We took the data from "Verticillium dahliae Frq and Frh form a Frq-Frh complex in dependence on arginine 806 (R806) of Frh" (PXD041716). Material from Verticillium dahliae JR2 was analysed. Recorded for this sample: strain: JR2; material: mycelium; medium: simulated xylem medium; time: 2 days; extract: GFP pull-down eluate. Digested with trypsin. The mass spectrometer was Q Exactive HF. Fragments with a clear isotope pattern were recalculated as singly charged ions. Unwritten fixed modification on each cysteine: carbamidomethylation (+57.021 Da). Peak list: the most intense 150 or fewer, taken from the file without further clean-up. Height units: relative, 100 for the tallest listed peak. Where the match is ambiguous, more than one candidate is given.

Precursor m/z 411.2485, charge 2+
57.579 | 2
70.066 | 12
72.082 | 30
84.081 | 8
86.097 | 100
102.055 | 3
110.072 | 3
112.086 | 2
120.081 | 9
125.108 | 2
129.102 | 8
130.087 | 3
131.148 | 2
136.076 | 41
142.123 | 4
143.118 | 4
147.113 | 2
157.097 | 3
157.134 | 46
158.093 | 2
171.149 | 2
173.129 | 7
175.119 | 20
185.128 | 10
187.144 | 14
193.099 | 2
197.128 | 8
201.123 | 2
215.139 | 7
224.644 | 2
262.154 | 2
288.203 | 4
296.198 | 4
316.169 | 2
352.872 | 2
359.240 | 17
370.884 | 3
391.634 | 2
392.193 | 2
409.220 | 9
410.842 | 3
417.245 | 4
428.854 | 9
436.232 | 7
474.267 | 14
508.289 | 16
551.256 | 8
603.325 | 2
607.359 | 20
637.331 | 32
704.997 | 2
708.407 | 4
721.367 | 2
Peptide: LTVVFSR
Chance of being right: 99%
Alternative assignments: none close
Modifications: none; Molecular formula: C38H64N10O10; Theoretical neutral mass: 820.4807 Da; Neutral mass: 820.482 Da; Stretches of unproven order: none
Ions assigned:
Imm-L/I: 86.097
Imm-V: 72.082
y1: 175.119
y5: 607.359
y4: 508.289
a2: 187.144
y3: 409.220
Imm-F: 120.081
b2-18: 197.128
b2: 215.139
TV-28 internal: 173.129
y6: 708.407
b3-18: 296.198
TV internal: 201.123
y1-17: 158.093
y3-17: 392.193
y2: 262.154
Imm-R-17: 112.086